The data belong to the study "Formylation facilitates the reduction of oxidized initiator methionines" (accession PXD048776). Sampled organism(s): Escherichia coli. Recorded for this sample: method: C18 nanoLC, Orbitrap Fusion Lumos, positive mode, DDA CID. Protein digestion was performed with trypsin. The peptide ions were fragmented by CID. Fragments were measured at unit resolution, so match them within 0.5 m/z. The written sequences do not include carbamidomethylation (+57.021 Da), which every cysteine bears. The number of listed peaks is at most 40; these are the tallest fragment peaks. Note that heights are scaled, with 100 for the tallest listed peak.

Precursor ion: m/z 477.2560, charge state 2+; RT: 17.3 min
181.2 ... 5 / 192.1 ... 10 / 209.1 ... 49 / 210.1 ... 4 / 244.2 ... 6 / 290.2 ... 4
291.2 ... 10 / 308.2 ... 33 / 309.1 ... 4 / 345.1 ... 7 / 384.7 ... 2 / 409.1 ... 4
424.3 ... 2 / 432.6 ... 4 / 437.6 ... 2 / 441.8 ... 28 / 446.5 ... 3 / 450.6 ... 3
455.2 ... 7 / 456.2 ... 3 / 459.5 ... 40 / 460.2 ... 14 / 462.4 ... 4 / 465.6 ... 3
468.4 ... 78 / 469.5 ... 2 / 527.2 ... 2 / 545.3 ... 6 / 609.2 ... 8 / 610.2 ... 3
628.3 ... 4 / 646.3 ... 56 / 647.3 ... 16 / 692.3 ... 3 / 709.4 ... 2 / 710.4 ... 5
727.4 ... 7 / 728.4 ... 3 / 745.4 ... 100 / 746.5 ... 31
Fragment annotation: a2 (181.2) | b2-NH3 (192.1) | b2 (209.1) | y2 (244.2) | b3-H2O (290.2) | b3-NH3 (291.2) | b3 (308.2) | y3 (345.1) | b4 (409.1) | y8^2 (441.8) | precursor-H2O^2 (468.4) | y5-H2O (527.2) | y5 (545.3) | b6 (609.2) | b6 13C (610.2) | y6-H2O (628.3) | y6 (646.3) | y6 13C (647.3) | b7-H2O (692.3) | b7 (710.4) | y7-H2O (727.4) | y7 (745.4) | y7 13C (746.5)
ID: AHVTAETPK (confidence 99%)
Formula: C41H68N12O14 | Calculated mass: 952.4978 Da | Explained intensity: 82% | Cleavages seen: 6 of 8 | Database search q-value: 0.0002 | Neutral mass: 952.497 Da | Residues whose order the peaks leave open: A5-E6, P8-K9